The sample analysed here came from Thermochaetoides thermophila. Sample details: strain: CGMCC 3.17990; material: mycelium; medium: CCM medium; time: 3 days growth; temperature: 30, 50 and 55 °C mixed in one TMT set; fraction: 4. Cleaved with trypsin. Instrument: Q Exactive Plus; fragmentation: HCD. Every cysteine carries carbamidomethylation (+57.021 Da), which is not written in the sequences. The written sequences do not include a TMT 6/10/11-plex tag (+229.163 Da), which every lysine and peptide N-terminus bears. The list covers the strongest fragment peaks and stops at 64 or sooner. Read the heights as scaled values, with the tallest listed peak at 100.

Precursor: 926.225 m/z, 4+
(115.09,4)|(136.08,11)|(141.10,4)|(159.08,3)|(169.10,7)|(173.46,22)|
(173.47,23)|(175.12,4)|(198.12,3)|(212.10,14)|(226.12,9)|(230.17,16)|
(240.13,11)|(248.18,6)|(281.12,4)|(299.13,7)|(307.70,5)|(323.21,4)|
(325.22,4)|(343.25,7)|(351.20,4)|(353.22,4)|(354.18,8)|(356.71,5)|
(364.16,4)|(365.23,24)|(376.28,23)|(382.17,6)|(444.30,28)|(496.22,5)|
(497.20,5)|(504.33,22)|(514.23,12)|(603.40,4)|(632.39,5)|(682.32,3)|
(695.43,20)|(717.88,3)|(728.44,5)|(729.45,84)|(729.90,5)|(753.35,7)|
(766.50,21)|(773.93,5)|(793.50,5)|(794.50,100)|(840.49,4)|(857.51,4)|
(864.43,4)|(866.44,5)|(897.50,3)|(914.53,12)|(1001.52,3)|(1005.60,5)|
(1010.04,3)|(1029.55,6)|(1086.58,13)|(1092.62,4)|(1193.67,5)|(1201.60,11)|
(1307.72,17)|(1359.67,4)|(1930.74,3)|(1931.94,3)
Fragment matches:
mz,ion
376.28,y1
504.33,y2
632.39,y3
729.45,y4
365.23,y4^2+
857.51,y5
914.53,y6
1029.55,y7
1086.58,y8
1201.60,y9
1359.67,y11
343.25,b1
444.30,b2
695.43,b5
794.50,b6
1005.60,b8
1092.62,b9
1193.67,b10
1307.72,b11
356.71,y4-NH3^2+
840.49,y5-NH3
897.50,y6-NH3
766.50,a6
141.10,internal PA-CO
159.08,internal GT
169.10,internal PA
198.12,internal QP-CO
212.10,internal PN
226.12,internal QP
240.13,internal PAA
281.12,internal PNS-H2O
299.13,internal PNS
351.20,internal PPGV
353.22,internal PAAI
354.18,internal QPQ
514.23,internal PNSTN
136.08,imm Y
230.17,tag ion
Top hit: LTPPGVPNSTNPAAIYGTTSSSGTN(+0.98)GN(+0.98)GQPQQK
Probability correct: 98%
Mods: deamidation on N25 and deamidation on N27
Molecular formula: C152[13C]8H255N41[15N]2O57
Share of listed intensity explained: 78%
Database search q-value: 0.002
Protein: Ribosomal RNA-processing protein 42 (CTHT_0002870, G0RZG4)
Species: Chaetomium thermophilum
Residues whose order the peaks leave open: P3-G5, P7-N8, P12-S22, G23-T24